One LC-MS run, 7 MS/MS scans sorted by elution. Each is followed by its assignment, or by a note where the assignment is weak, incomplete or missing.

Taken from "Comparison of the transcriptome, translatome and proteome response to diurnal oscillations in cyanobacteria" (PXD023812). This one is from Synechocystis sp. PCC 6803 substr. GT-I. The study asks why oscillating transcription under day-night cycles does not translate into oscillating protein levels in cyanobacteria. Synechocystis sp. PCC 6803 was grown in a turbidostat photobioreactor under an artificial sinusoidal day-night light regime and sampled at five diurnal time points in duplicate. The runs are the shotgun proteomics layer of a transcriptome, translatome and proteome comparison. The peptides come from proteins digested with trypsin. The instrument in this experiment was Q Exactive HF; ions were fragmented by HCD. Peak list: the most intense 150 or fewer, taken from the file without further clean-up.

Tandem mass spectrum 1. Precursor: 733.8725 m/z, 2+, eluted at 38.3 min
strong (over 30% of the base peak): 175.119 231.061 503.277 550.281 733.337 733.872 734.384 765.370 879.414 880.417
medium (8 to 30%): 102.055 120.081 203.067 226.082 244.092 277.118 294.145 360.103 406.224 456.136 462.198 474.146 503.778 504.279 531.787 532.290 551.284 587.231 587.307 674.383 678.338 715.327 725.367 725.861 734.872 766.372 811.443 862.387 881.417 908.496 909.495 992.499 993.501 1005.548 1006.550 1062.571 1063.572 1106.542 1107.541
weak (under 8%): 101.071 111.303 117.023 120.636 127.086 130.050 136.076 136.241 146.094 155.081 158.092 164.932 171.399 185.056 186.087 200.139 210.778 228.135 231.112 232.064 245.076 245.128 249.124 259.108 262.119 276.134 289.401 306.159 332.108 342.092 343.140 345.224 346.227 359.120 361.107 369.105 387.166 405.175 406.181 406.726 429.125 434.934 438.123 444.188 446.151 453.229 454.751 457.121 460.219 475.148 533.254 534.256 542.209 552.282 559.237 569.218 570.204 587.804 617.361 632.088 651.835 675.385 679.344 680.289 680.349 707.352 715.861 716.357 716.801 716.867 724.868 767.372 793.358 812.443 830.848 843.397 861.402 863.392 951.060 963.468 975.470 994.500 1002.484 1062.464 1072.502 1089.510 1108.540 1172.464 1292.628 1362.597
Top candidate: (+27.99)-TFQGPPHGITVER
Certainty: 45%
Other possibilities: T(+27.99)FQGPPHGITVER - 40%
Species: Synechocystis sp.
Fragment matches (top candidate): [(101.071, "Q immonium"), (102.055, "a1"), (120.081, "F immonium"), (130.050, "b1"), (158.092, "y1-NH3"), (175.119, "y1"), (249.124, "a2"), (259.108, "b2-H2O"), (277.118, "b2"), (387.166, "b3-H2O"), (405.175, "b3"), (406.181, "b3 M+1"), (406.224, "y7^2+"), (406.726, "y7^2+ M+1"), (444.188, "b4-H2O"), (454.751, "y8^2+"), (462.198, "b4"), (503.277, "y9^2+"), (503.778, "y9^2+ M+1"), (504.279, "y9^2+ M+2"), (531.787, "y10^2+"), (532.290, "y10^2+ M+1"), (587.307, "y11-NH3^2+"), (587.804, "y11-NH3^2+ M+1"), (617.361, "y5"), (674.383, "y6"), (675.385, "y6 M+1"), (724.868, "p-H2O^2+"), (725.367, "p-NH3^2+"), (733.872, "p^2+"), (765.370, "a7"), (766.372, "a7 M+1"), (767.372, "a7 M+2"), (793.358, "b7"), (811.443, "y7"), (812.443, "y7 M+1"), (908.496, "y8"), (909.495, "y8 M+1"), (963.468, "b9"), (1005.548, "y9"), (1006.550, "y9 M+1"), (1062.571, "y10"), (1063.572, "y10 M+1"), (1292.628, "b12")]

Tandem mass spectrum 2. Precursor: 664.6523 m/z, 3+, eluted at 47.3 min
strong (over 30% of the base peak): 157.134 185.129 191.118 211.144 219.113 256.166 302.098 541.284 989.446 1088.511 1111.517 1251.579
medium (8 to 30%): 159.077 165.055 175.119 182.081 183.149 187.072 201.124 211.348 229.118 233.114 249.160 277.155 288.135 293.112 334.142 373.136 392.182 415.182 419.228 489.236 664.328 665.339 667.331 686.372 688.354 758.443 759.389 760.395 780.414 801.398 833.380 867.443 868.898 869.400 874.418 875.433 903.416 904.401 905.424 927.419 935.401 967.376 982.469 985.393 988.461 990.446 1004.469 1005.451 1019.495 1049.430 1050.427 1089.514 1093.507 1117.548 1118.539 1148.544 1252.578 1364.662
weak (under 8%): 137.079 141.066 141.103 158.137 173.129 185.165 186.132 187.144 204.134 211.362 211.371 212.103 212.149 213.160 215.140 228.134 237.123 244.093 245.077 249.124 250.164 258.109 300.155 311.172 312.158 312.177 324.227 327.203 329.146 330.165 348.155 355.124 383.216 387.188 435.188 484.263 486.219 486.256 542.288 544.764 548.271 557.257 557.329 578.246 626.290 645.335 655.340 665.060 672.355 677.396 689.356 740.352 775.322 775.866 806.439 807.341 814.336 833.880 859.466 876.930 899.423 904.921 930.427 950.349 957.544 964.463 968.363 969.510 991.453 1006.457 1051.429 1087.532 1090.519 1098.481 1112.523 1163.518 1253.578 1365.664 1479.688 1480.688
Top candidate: ALAAN(+0.98)ADLYVN(+0.98)DAFGTAHR
Certainty: 95%
Other possibilities: none
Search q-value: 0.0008 | Species: Synechocystis sp.
Fragment matches: [(157.134, "a2"), (158.137, "a2 M+1"), (175.119, "y1"), (185.129, "b2"), (186.132, "b2 M+1"), (256.166, "b3"), (258.109, "internal AAN(+0.98)"), (300.155, "internal ADL"), (302.098, "internal N(+0.98)AD"), (312.177, "y2"), (327.203, "b4"), (329.146, "internal AAN(+0.98)A"), (334.142, "internal DAF"), (373.136, "internal AN(+0.98)AD"), (383.216, "y3"), (392.182, "internal DLY"), (415.182, "internal N(+0.98)ADL"), (484.263, "y4"), (486.219, "y9-H2O^2+"), (541.284, "y5"), (542.288, "y5 M+1"), (544.764, "y10^2+"), (626.290, "y11^2+"), (688.354, "y6"), (689.356, "y6 M+1"), (740.352, "y13^2+"), (759.389, "y7"), (760.395, "y7 M+1"), (775.866, "y14^2+"), (833.380, "y15^2+"), (833.880, "y15^2+ M+1"), (868.898, "y16^2+"), (869.400, "y16^2+ M+1"), (874.418, "y8"), (989.446, "y9"), (990.446, "y9 M+1"), (991.453, "y9 M+2"), (1088.511, "y10"), (1089.514, "y10 M+1"), (1090.519, "y10 M+2"), (1118.539, "b11"), (1251.579, "y11"), (1252.578, "y11 M+1"), (1253.578, "y11 M+2"), (1364.662, "y12"), (1365.664, "y12 M+1"), (1479.688, "y13"), (1480.688, "y13 M+1")]

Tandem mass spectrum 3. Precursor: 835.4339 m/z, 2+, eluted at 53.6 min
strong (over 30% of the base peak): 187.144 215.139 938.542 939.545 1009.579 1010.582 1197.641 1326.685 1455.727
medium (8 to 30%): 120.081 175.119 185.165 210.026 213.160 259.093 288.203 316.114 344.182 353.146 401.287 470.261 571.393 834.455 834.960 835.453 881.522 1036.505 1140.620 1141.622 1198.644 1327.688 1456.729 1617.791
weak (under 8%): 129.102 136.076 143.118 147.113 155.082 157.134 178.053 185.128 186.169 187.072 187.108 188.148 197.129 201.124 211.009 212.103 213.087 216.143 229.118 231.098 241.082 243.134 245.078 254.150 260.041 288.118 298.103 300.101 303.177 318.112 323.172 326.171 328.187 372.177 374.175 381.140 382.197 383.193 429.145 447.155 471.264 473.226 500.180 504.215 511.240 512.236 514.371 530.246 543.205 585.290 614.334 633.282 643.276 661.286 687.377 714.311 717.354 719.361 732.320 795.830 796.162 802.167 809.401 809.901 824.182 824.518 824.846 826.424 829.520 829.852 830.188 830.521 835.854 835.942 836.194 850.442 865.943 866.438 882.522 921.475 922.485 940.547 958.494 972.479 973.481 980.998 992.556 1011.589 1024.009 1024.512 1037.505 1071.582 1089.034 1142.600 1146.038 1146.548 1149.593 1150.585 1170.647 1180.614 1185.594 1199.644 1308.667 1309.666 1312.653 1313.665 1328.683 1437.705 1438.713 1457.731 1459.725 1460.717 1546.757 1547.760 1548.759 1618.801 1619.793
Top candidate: TLEEGMAGD(-18.01)NVGLLLR
Certainty: 85%
Other possibilities: none
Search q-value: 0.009 | Species: Synechocystis sp.
Fragment matches: [(175.119, "y1"), (187.072, "internal EG"), (187.144, "a2"), (188.148, "a2 M+1"), (197.129, "b2-H2O"), (215.139, "b2"), (216.143, "b2 M+1"), (231.098, "internal EE-CO"), (241.082, "internal EE-H2O"), (243.134, "internal LE"), (259.093, "internal EE"), (288.203, "y2"), (298.103, "internal EEG-H2O"), (300.101, "internal EGM-H2O"), (316.114, "internal EEG"), (318.112, "internal EGM"), (326.171, "b3-H2O"), (344.182, "b3"), (372.177, "internal LEE"), (401.287, "y3"), (447.155, "internal EEGM"), (473.226, "b4"), (512.236, "b5-H2O"), (514.371, "y4"), (530.246, "b5"), (571.393, "y5"), (643.276, "b6-H2O"), (661.286, "b6"), (714.311, "b7-H2O"), (719.361, "y14-H2O^2+"), (732.320, "b7"), (826.424, "p-H2O^2+"), (881.522, "y8"), (882.522, "y8 M+1"), (938.542, "y9"), (939.545, "y9 M+1"), (940.547, "y9 M+2"), (992.556, "y10-NH3"), (1009.579, "y10"), (1010.582, "y10 M+1"), (1011.589, "y10 M+2"), (1140.620, "y11"), (1141.622, "y11 M+1"), (1180.614, "y12-NH3"), (1197.641, "y12"), (1198.644, "y12 M+1"), (1199.644, "y12 M+2"), (1308.667, "y13-H2O"), (1309.666, "y13-H2O M+1"), (1326.685, "y13"), (1327.688, "y13 M+1"), (1328.683, "y13 M+2"), (1437.705, "y14-H2O"), (1438.713, "y14-H2O M+1"), (1455.727, "y14"), (1456.729, "y14 M+1"), (1457.731, "y14 M+2")]

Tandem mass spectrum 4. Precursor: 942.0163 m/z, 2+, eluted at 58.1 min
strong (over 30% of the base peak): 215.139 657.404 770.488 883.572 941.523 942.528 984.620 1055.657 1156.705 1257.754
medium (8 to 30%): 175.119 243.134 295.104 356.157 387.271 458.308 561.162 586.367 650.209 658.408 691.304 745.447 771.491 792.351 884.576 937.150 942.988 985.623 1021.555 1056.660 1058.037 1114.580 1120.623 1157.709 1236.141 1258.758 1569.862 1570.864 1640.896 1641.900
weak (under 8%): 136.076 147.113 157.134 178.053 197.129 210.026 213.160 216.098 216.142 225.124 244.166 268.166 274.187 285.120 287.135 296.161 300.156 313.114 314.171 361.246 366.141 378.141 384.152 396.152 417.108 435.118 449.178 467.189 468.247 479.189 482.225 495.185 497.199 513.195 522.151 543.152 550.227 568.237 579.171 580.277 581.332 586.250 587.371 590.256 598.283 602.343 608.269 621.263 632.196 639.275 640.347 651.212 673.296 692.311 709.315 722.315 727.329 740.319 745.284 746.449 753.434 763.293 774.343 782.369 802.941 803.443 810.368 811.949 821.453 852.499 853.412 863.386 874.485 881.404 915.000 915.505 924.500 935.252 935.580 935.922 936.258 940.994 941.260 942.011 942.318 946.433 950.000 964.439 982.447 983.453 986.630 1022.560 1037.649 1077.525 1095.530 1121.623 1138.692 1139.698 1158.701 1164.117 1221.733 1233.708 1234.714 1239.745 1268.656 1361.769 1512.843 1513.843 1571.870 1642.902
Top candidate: EIAGD(-18.01)GTTTATIIAQALVR
Certainty: 80%
Other possibilities: EIAGDGT(-18.01)TTATIIAQALVR - 5%
Species: Synechocystis sp.
Fragment matches (top candidate): [(175.119, "y1"), (213.160, "internal LV"), (215.139, "a2"), (216.142, "a2 M+1"), (225.124, "b2-H2O"), (243.134, "b2"), (274.187, "y2"), (296.161, "b3-H2O"), (313.114, "internal GD(-18.01)GT"), (314.171, "b3"), (387.271, "y3"), (458.308, "y4"), (586.367, "y5"), (587.371, "y5 M+1"), (608.269, "b7-H2O"), (657.404, "y6"), (658.408, "y6 M+1"), (709.315, "b8-H2O"), (727.329, "b8"), (770.488, "y7"), (771.491, "y7 M+1"), (810.368, "b9-H2O"), (811.949, "y17-H2O^2+"), (881.404, "b10-H2O"), (883.572, "y8"), (884.576, "y8 M+1"), (942.011, "p^2+"), (982.447, "b11-H2O"), (983.453, "b11-H2O M+1"), (984.620, "y9"), (985.623, "y9 M+1"), (986.630, "y9 M+2"), (1037.649, "y10-H2O"), (1055.657, "y10"), (1056.660, "y10 M+1"), (1095.530, "b12-H2O"), (1138.692, "y11-H2O"), (1139.698, "y11-H2O M+1"), (1156.705, "y11"), (1157.709, "y11 M+1"), (1239.745, "y12-H2O"), (1257.754, "y12"), (1258.758, "y12 M+1"), (1512.843, "y15"), (1513.843, "y15 M+1"), (1569.862, "y16"), (1570.864, "y16 M+1"), (1571.870, "y16 M+2"), (1640.896, "y17"), (1641.900, "y17 M+1"), (1642.902, "y17 M+2")]

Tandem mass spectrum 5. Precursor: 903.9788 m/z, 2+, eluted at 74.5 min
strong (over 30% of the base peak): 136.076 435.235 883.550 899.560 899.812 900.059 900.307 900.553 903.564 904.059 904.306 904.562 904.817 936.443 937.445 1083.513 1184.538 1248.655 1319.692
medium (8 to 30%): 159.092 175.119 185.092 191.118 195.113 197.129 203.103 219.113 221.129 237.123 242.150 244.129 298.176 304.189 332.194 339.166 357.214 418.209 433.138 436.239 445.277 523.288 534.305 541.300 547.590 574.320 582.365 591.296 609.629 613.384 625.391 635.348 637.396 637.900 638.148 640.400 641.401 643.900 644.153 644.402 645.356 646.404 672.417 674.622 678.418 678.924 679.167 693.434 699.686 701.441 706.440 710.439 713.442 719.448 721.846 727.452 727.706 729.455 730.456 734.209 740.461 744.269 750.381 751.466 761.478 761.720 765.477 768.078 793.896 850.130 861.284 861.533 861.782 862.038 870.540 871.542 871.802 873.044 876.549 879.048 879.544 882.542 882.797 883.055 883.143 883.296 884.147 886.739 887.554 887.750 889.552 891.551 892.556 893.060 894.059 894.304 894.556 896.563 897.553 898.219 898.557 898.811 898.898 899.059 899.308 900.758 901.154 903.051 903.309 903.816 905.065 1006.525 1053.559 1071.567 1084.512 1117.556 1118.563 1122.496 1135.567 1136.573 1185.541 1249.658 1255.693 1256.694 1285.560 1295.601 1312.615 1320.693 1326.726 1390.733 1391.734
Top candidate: TTLTAAIT(+27.99)M(+15.99)TLAELGGAK
Certainty: 85%
Other possibilities: none
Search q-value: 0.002 | Species: Synechocystis sp.
Fragment matches: [(185.092, "b2-H2O"), (203.103, "b2"), (298.176, "b3-H2O"), (332.194, "y4"), (445.277, "y5"), (541.300, "b6-H2O"), (574.320, "y6"), (645.356, "y7"), (1006.525, "y10"), (1071.567, "y11-CH4SO"), (1117.556, "y11-H2O"), (1118.563, "y11-H2O M+1"), (1135.567, "y11"), (1136.573, "y11 M+1"), (1248.655, "y12"), (1249.658, "y12 M+1"), (1255.693, "y13-CH4SO"), (1256.694, "y13-CH4SO M+1"), (1319.692, "y13"), (1320.693, "y13 M+1"), (1326.726, "y14-CH4SO"), (1390.733, "y14"), (1391.734, "y14 M+1")]

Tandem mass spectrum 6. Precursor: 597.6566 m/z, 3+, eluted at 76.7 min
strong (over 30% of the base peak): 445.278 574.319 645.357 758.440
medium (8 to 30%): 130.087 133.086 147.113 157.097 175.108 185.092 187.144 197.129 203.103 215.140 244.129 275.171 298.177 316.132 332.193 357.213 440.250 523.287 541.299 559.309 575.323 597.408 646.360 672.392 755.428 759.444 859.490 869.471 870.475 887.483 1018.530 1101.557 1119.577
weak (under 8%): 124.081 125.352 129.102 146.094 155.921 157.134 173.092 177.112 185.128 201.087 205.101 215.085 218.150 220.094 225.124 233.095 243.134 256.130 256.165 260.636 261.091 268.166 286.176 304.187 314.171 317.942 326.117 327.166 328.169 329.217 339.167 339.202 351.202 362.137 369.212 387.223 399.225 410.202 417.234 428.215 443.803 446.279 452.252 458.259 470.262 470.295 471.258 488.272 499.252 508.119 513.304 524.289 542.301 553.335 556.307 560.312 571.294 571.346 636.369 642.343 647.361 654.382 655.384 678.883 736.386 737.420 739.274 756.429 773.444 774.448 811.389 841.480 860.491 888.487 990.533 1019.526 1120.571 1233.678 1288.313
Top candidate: TTLTAAITMT(+27.99)LAELGGAK
Certainty: 85%
Other possibilities: none
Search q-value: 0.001 | Species: Synechocystis sp.
Fragment matches: [(129.102, "y1-H2O"), (130.087, "y1-NH3"), (147.113, "y1"), (157.134, "internal AI-CO"), (173.092, "internal TA"), (175.108, "a2"), (185.092, "b2-H2O"), (185.128, "internal AI"), (187.144, "internal TL-CO"), (197.129, "internal TL-H2O"), (201.087, "internal AE"), (203.103, "b2"), (205.101, "internal TM-CO"), (215.085, "internal TM-H2O"), (215.140, "internal TL"), (218.150, "y2"), (225.124, "internal T(+27.99)L-H2O"), (233.095, "internal TM"), (243.134, "internal T(+27.99)L"), (244.129, "internal TAA"), (256.165, "internal AAI"), (261.091, "internal MT(+27.99)"), (268.166, "internal LTA-H2O"), (275.171, "y3"), (286.176, "internal LTA"), (298.177, "b3-H2O"), (314.171, "internal T(+27.99)LA"), (332.193, "y4"), (357.213, "internal LTAA"), (362.137, "internal TMT(+27.99)"), (387.223, "internal TLTA"), (399.225, "b4-H2O"), (417.234, "b4"), (445.278, "y5"), (446.279, "y5 M+1"), (470.262, "b5-H2O"), (488.272, "b5"), (541.299, "b6-H2O"), (542.301, "b6-H2O M+1"), (556.307, "y6-H2O"), (559.309, "b6"), (560.312, "b6 M+1"), (574.319, "y6"), (575.323, "y6 M+1"), (645.357, "y7"), (646.360, "y7 M+1"), (647.361, "y7 M+2"), (654.382, "b7-H2O"), (655.384, "b7-H2O M+1"), (672.392, "b7"), (755.428, "b8-H2O"), (756.429, "b8-H2O M+1"), (758.440, "y8"), (759.444, "y8 M+1"), (773.444, "b8"), (774.448, "b8 M+1"), (869.471, "y9-H2O"), (870.475, "y9-H2O M+1"), (887.483, "y9"), (888.487, "y9 M+1"), (1018.530, "y10"), (1019.526, "y10 M+1"), (1101.557, "y11-H2O"), (1119.577, "y11"), (1120.571, "y11 M+1")]

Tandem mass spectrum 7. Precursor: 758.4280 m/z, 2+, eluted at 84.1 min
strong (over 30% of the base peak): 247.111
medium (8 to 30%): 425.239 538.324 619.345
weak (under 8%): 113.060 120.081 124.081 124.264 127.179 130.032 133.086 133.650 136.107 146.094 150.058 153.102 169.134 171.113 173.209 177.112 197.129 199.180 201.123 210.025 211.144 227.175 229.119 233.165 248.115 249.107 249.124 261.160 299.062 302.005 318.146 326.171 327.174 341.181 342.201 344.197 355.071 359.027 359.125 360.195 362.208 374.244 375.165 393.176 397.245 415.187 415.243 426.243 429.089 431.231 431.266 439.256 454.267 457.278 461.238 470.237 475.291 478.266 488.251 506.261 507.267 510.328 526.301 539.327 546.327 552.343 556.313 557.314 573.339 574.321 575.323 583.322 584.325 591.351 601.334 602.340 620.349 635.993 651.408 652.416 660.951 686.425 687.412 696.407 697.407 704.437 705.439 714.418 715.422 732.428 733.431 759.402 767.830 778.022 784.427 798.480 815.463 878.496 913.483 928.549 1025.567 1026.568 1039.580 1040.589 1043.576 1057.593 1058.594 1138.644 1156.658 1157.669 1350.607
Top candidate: LGSTFLLPVEVIPM
Certainty: 99%
Other possibilities: none
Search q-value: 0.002 | Species: Synechocystis sp.
Fragment matches: [(120.081, "F immonium"), (150.058, "y1"), (153.102, "b2-H2O"), (169.134, "internal PV-CO"), (171.113, "b2"), (197.129, "internal PV"), (199.180, "internal LL-CO"), (201.123, "internal VE-CO"), (211.144, "internal LP"), (227.175, "internal LL"), (229.119, "internal VE"), (233.165, "internal FL-CO"), (247.111, "y2"), (248.115, "y2 M+1"), (249.124, "internal TF"), (261.160, "internal FL"), (326.171, "internal PVE"), (327.174, "internal PVE M+1"), (341.181, "b4-H2O"), (342.201, "internal EVI"), (344.197, "internal TFL-H2O"), (360.195, "y3"), (362.208, "internal TFL"), (374.244, "internal FLL"), (393.176, "internal GSTF"), (425.239, "internal PVEV"), (426.243, "internal PVEV M+1"), (439.256, "internal LPVE"), (475.291, "internal TFLL"), (478.266, "a5"), (488.251, "b5-H2O"), (506.261, "b5"), (507.267, "b5 M+1"), (538.324, "internal PVEVI"), (539.327, "internal PVEVI M+1"), (591.351, "a6"), (601.334, "b6-H2O"), (602.340, "b6-H2O M+1"), (619.345, "b6"), (620.349, "b6 M+1"), (704.437, "a7"), (705.439, "a7 M+1"), (714.418, "b7-H2O"), (715.422, "b7-H2O M+1"), (732.428, "b7"), (733.431, "b7 M+1"), (784.427, "y7"), (928.549, "b9"), (1039.580, "b10-H2O"), (1040.589, "b10-H2O M+1"), (1057.593, "b10"), (1058.594, "b10 M+1"), (1138.644, "b11-H2O"), (1156.658, "b11"), (1157.669, "b11 M+1")]